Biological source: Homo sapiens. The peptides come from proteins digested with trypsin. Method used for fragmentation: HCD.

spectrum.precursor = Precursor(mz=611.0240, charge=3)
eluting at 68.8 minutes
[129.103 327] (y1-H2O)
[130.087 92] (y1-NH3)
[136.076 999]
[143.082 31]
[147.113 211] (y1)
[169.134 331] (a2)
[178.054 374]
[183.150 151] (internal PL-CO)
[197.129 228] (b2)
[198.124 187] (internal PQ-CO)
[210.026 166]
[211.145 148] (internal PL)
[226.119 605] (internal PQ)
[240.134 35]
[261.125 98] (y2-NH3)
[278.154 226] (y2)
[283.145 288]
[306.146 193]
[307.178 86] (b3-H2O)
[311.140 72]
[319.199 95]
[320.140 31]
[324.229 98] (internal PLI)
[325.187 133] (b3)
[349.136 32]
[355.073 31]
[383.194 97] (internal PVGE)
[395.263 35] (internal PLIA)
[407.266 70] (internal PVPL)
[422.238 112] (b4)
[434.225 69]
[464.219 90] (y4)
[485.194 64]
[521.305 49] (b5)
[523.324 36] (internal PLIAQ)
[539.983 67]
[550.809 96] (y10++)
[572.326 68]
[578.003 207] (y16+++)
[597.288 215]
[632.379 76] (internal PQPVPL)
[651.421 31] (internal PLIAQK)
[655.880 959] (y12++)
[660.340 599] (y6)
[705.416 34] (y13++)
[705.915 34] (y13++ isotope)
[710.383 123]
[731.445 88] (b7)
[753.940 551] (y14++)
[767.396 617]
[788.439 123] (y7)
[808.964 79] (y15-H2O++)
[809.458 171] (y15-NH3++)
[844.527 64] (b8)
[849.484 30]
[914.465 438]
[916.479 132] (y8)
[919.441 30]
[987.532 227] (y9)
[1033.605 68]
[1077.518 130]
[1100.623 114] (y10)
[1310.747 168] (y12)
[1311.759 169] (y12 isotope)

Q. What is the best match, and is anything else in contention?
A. VPQPVPLIAQKPVGEMK, high, 99%